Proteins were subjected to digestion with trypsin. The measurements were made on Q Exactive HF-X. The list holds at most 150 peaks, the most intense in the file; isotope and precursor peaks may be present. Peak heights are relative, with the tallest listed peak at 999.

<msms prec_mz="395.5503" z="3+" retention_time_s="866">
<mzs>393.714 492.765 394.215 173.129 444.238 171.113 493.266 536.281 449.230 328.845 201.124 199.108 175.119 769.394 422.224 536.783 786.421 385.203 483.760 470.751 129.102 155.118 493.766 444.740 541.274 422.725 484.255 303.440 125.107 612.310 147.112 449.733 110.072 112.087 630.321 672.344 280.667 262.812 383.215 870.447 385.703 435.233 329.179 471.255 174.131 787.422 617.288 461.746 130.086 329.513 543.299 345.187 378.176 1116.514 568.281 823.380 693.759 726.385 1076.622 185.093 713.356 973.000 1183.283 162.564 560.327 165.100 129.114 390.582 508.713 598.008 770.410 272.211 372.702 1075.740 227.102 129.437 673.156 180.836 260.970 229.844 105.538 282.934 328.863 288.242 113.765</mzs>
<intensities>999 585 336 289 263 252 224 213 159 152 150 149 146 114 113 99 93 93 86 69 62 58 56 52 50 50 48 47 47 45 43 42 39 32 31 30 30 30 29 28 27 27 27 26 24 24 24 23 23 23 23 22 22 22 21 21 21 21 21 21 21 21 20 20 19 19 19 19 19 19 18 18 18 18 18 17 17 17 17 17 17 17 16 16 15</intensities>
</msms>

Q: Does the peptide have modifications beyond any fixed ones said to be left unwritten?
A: No reportable modification.

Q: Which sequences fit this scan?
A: LSPTPEQTRR (high, 99%)

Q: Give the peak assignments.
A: 393.714 -> y6^2 | 492.765 -> y8^2 | 394.215 -> y6^2 M+1 | 173.129 -> a2 | 444.238 -> y7^2 | 171.113 -> int(PT-CO) | 493.266 -> y8^2 M+1 | 536.281 -> y9^2 | 328.845 -> y8^3 | 201.124 -> b2 | 199.108 -> int(PT) | 175.119 -> y1 | 769.394 -> y6-NH3 | 536.783 -> y9^2 M+1 | 786.421 -> y6 | 385.203 -> y6-NH3^2 | 483.760 -> y8-H2O^2 | 493.766 -> y8^2 M+2 | 444.740 -> y7^2 M+1 | 484.255 -> y8-NH3^2 | 612.310 -> int(PEQTR) | 112.087 -> immonium R-NH3 | 672.344 -> y5-NH3 | 280.667 -> y4^2 | 870.447 -> y7-NH3 | 385.703 -> y6-NH3^2 M+1 | 435.233 -> y7-H2O^2 | 329.179 -> y8^3 M+1 | 174.131 -> a2 M+1 | 787.422 -> y6 M+1 | 329.513 -> y8^3 M+2 | 543.299 -> y4-NH3 | 345.187 -> y5^2 | 185.093 -> int(SP) | 560.327 -> y4 | 129.114 -> immonium R | 227.102 -> int(PE)